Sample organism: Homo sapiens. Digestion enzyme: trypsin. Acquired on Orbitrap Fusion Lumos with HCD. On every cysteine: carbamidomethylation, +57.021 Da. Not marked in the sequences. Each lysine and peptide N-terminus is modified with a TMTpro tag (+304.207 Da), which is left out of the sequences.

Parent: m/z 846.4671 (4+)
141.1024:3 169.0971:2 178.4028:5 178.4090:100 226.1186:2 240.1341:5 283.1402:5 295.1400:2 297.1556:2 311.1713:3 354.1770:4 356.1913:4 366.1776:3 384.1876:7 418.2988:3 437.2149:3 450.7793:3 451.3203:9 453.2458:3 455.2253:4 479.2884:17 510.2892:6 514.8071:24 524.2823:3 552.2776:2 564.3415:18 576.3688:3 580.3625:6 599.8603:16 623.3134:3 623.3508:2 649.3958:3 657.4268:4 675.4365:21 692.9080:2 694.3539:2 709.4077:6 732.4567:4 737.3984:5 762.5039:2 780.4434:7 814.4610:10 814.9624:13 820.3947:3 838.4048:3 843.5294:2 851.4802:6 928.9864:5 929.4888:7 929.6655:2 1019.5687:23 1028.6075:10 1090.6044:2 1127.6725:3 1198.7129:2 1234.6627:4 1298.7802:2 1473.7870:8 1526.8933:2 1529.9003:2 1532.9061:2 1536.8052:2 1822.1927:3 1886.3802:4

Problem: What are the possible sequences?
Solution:
* LASVPAGGAVAVSAAPGSAAPAAGSAPAAAEEK | very strong, 99%

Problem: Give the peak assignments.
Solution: {"y7": 1019.5687, "b4": 675.4365, "b9": 1028.6075, "y1": 451.3203, "y13": 1473.7870, "int(PGSAA)": 384.1876, "y4": 780.4434, "y18++ isotope": 929.4888, "y2": 580.3625, "y3": 709.4077, "y5": 851.4802, "y7++": 510.2892, "int(PAGG)": 283.1402, "y13++": 737.3984, "y18++": 928.9864, "int(AAP)": 240.1341, "int(PAAGSA)": 455.2253, "int(PAGGA)": 354.1770, "y10": 1234.6627, "b4-H2O": 657.4268, "int(AAPA)": 311.1713, "b3": 576.3688, "b1": 418.2988, "y6-NH3++": 453.2458, "b10": 1127.6725, "b15": 1526.8933, "int(AAPG)": 297.1556, "b11": 1198.7129, "y8": 1090.6044, "int(PAG)": 226.1186, "b6": 843.5294}

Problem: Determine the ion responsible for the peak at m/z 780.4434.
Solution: At m/z 780.4434 the ion is y4, which denotes the last 4 residues (AEEK), charge 1+.